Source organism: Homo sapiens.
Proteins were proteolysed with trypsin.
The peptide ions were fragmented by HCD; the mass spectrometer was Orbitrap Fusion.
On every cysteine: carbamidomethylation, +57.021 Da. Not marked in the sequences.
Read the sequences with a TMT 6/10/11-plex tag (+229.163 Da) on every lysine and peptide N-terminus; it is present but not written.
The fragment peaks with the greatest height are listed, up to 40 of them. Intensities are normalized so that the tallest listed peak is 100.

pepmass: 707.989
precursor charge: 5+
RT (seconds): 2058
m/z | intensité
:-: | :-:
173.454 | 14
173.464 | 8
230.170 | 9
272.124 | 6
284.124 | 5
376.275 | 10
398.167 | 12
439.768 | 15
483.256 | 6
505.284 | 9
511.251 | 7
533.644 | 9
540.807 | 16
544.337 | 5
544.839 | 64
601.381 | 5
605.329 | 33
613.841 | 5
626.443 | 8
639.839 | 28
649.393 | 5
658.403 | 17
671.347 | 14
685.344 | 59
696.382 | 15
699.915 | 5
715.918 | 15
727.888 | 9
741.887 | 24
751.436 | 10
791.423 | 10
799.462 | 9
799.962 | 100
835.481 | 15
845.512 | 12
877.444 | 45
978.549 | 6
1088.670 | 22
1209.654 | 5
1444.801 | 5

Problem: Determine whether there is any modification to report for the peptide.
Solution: No, none.

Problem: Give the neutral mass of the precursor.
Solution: With 1.00728 as the proton mass, (m/z − 1.00728) × 5 = 3534.909 Da.

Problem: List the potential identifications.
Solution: LALVHDMAECIVGDIAPADNIPKEEK
Estimated confidence: 99%

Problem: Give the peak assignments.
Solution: 230.17: intact tag, 272.12: internal VGD, 284.12: internal PAD, 376.28: y1, 398.17: internal PADN, 439.77: b6^2, 505.28: b7^2, 511.25: internal PADNI, 533.64: y10^3, 540.81: b8^2, 544.84: y5^2, 601.38: y6^2, 605.33: b9^2, 626.44: b4, 649.39: y7-18^2, 658.40: y7^2, 685.34: b10^2, 715.92: y8^2, 741.89: b11^2, 751.44: y9^2, 791.42: b12^2, 799.96: y10^2, 835.48: y11^2, 877.44: b14^2, 1088.67: y5, 1209.65: b9

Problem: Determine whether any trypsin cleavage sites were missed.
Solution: The count is 1, after K23.